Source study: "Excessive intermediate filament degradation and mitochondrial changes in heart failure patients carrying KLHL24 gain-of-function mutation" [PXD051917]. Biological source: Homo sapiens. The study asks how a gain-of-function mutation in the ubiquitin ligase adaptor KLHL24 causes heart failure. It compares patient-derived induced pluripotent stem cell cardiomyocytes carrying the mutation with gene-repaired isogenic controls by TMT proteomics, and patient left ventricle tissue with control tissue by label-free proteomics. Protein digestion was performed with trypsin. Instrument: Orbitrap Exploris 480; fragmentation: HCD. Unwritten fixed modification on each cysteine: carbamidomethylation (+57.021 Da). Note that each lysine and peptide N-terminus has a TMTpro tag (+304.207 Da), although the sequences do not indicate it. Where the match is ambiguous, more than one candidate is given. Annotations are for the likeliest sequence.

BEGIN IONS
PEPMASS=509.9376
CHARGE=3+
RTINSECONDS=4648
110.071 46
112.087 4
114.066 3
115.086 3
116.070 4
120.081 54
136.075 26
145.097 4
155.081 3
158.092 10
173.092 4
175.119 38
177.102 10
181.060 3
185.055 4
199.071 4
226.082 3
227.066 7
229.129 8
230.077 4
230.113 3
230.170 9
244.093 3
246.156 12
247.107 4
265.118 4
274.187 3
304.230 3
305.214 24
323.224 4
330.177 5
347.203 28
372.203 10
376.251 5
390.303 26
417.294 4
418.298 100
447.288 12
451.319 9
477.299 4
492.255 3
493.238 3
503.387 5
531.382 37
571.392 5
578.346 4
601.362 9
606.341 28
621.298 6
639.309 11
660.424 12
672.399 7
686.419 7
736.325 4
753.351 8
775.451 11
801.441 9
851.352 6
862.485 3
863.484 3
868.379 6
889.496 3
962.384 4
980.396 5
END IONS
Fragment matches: y1 +R = 175.119; y2 +A = 246.156; y3 +T = 347.203; y5 +EY = 639.309; y6 +N = 753.351; y7 +D = 868.379; b1 +L = 418.298; b2 +I = 531.382; b3 +E = 660.424; b4 +D = 775.451; b5 +N = 889.496; y1-NH3 = 158.092; y2-NH3 = 229.129; y3-NH3 = 330.177; y4-H2O = 492.255; y4-NH3 = 493.238; y5-H2O = 621.298; y6-NH3 = 736.325; y7-NH3 = 851.352; y8-NH3 = 980.396; a1 = 390.303; a2 = 503.387; TA-CO internal = 145.097; TA-H2O internal = 155.081; TA internal = 173.092; NE-H2O internal = 226.082; DN internal = 230.077; NE internal = 244.093; YT-H2O internal = 247.107; YT internal = 265.118; immonium R-NH3 = 112.087; immonium Y = 136.075; tag ion = 305.214
Call: LIEDNEYTAR (near certain)
Formula: C60[13C]7H107N15[15N]2O23; Theoretical neutral mass: 1526.7901 Da; Error: +0.6 ppm; Share of listed intensity explained: 60%; Bond coverage: 8 of 9; Measured neutral mass: 1526.791 Da; Residues the ladder does not order: E6-Y7